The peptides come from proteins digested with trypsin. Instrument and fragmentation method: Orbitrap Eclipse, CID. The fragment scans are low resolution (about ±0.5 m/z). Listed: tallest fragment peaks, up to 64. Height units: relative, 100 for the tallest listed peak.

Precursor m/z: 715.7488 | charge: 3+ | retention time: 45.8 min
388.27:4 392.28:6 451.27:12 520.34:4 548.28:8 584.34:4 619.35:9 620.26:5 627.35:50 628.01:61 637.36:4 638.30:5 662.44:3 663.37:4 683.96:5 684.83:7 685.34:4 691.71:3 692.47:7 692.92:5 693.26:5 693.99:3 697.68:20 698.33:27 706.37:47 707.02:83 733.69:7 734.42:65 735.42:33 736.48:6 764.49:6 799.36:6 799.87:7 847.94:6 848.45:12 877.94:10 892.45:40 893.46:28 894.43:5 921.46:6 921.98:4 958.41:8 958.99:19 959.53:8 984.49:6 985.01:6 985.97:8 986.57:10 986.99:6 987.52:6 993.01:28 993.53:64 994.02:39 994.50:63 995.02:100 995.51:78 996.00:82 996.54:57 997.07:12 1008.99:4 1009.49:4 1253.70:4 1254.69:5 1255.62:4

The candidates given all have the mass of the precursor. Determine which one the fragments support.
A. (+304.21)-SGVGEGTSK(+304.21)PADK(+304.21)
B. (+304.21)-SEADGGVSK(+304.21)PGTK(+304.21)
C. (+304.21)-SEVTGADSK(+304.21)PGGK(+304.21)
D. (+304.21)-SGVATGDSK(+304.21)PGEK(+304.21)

Choice D ((+304.21)-SGVATGDSK(+304.21)PGEK(+304.21)).

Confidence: 99%
Annotation: 451.27 [y1], 637.36 [y3], 734.42 [y4], 1253.70 [y6], 627.35 [y6 2+], 684.83 [y7 2+], 799.36 [y10 2+], 877.94 [y12 2+], 392.28 [b1], 548.28 [b3], 619.35 [b4], 892.45 [b7], 706.37 [b9 2+], 848.45 [b12 2+], 697.68 [b9-H2O 2+], 520.34 [a3], 735.42 [y4 isotope], 893.46 [b7 isotope]